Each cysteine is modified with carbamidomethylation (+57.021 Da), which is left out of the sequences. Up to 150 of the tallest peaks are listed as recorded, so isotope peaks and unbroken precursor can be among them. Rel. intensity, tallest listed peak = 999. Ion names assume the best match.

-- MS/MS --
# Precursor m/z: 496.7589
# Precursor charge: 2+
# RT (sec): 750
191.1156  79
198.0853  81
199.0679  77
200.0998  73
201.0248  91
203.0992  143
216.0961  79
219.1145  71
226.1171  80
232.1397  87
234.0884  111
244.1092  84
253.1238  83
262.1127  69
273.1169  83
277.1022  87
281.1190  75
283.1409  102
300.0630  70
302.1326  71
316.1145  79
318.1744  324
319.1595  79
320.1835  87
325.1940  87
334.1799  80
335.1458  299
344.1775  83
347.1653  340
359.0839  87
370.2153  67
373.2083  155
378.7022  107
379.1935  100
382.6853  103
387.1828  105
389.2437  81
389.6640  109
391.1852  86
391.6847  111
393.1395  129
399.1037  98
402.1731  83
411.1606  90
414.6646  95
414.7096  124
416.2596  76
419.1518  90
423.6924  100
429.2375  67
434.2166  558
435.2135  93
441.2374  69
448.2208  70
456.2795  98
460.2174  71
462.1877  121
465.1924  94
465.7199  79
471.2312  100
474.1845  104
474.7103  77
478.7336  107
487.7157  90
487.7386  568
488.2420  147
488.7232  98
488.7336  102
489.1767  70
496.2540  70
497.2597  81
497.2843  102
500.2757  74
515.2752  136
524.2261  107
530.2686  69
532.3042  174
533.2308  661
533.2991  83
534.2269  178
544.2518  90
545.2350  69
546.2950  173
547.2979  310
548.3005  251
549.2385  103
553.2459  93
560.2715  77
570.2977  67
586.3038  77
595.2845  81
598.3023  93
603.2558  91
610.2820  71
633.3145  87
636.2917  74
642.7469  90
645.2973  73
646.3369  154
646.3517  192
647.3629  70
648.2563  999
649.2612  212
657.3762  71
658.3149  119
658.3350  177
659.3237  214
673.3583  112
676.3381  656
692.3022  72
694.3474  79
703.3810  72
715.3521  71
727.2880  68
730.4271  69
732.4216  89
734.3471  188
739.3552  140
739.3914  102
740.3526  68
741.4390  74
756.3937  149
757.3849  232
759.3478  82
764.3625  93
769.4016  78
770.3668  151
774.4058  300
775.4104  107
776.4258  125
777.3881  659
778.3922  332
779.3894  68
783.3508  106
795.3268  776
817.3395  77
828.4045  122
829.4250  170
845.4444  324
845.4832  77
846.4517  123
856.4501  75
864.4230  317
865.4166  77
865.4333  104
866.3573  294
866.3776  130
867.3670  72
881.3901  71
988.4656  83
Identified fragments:
* 318.1744 = y3
* 532.3042 = y5
* 646.3517 = y6
* 774.4058 = y7
* 845.4444 = y8
* 219.1145 = b2
* 347.1653 = b3
* 515.2752 = y5-NH3
* 756.3937 = y7-H2O
* 757.3849 = y7-NH3
* 378.7022 = y7-H2O^2
* 379.1935 = y7-NH3^2
* 414.7096 = y8-NH3^2
* 544.2518 = b5-H2O
* 545.2350 = b5-NH3
* 658.3149 = b6-NH3
* 828.4045 = b8-H2O
* 191.1156 = a2
* 775.4104 = y7 M+1
* 846.4517 = y8 M+1
Peptide candidates: {"FAQNTLGNK": 0.99}
Modifications: none; Monoisotopic mass: 991.5087 Da; Precursor mass error: -5.5 ppm; Intensity explained: 16%; From protein: Ferroportin (SLC40A1, Q9NP59); Organism: Homo sapiens

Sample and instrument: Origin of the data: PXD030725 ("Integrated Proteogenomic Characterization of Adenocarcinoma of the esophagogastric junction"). Source species: Homo sapiens. Sample details: material: esophagogastric junction tissue. Enzymatic digestion was performed using trypsin. Analysis was carried out on autoflex.